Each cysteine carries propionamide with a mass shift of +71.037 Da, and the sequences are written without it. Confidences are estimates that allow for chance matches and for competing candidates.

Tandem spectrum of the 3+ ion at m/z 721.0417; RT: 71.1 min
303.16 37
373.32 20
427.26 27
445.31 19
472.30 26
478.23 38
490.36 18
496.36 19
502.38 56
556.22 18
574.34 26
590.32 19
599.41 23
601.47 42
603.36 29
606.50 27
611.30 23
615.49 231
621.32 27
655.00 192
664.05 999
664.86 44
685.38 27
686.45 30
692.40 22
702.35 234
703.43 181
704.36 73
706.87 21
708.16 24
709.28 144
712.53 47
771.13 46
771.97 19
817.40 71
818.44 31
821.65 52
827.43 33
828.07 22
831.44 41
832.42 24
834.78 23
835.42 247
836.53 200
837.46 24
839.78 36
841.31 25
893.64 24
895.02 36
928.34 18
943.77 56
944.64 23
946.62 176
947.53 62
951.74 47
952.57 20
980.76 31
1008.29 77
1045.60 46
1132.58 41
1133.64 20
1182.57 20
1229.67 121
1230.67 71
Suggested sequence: FQTIMVDPPSVDETVEILK
Assignment confidence: 0.99
Calculated mass: 2160.1024 Da
Bond coverage: 12 of 18
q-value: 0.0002
Precursor neutral mass: 2160.103 Da
Residues whose order the peaks leave open: F1-Q2, T3-I4, V6-D7, E13-T14, I17-K19
Assignments: y_3+ 373.32 | y_4+ 502.38 | y_5+ 601.47 | y_7+ 831.44 | y_8+ 946.62 | y_9+ 1045.60 | y_10+ 1132.58 | y_11+ 1229.67 | y_11++ 615.49 | y_12++ 664.05 | y_14++ 771.13 | y_17++ 943.77 | b_4+ 490.36 | b_5+ 621.32 | b_7+ 835.42 | b_16++ 895.02 | y_6-NH3+ 685.38 | y_12-H2O++ 655.00 | b_4-H2O+ 472.30 | b_5-H2O+ 603.36 | b_7-H2O+ 817.40 | y_6+ or b_6-H2O+ 702.35 | y_7+ iso1 832.42 | y_8+ iso1 947.53 | y_10+ iso1 1133.64 | y_11+ iso1 1230.67

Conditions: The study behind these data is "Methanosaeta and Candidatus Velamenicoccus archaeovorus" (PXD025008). Sample conditions: run type: fraction series; organism: Methanosaeta and Candidatus Velamenicoccus archaeovorus (enrichment culture); material: cells; medium: methanogenic medium with limonene as carbon source; extract: 10 000 S pellet (10kS cells); fraction: gel slice 04. Protease used: trypsin. Tandem mass spectra were obtained on LTQ Orbitrap Velos by means of CID fragmentation. MS2 resolution: low (0.5 m/z tolerance).